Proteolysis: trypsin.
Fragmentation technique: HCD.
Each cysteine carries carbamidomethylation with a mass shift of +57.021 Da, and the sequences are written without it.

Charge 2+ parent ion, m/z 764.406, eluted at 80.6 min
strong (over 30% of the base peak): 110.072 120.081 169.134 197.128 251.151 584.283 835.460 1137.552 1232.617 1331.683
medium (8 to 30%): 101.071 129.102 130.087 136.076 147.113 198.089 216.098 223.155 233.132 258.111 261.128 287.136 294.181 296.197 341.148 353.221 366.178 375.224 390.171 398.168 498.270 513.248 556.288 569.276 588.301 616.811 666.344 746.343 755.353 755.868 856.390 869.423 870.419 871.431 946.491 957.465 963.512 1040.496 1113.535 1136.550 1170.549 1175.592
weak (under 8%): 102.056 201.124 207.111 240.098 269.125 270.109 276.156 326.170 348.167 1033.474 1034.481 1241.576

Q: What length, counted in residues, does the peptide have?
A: 14 amino acid residues.

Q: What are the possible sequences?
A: PVVGPDQPYSIVEK
Certainty: 99%
Could also be: n/a

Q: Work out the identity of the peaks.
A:
| m/z | ion |
|---|---|
| 197.128 | b2 |
| 169.134 | a2 |
| 1232.617 | y11 |
| 835.460 | y7 |
| 1331.683 | y12 |
| 1175.592 | y10 |
| 129.102 | y1-H2O |
| 147.113 | y1 |
| 296.197 | b3 |
| 588.301 | y10(2+) |
| 101.071 | Imm-Q |
| 136.076 | Imm-Y |
| 353.221 | b4 |
| 130.087 | y1-NH3 |
| 341.148 | internal PDQ |
| 1040.496 | b10 |
| 616.811 | y11(2+) |
| 666.344 | y12(2+) |
| 398.168 | internal GPDQ |
| 963.512 | y8 |
| 946.491 | y8-NH3 |
| 375.224 | y3 |
| 276.156 | y2 |
| 201.124 | internal SI |
| 102.056 | Imm-E |
| 270.109 | internal GPD |

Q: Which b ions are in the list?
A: b2, b3, b4 and b10.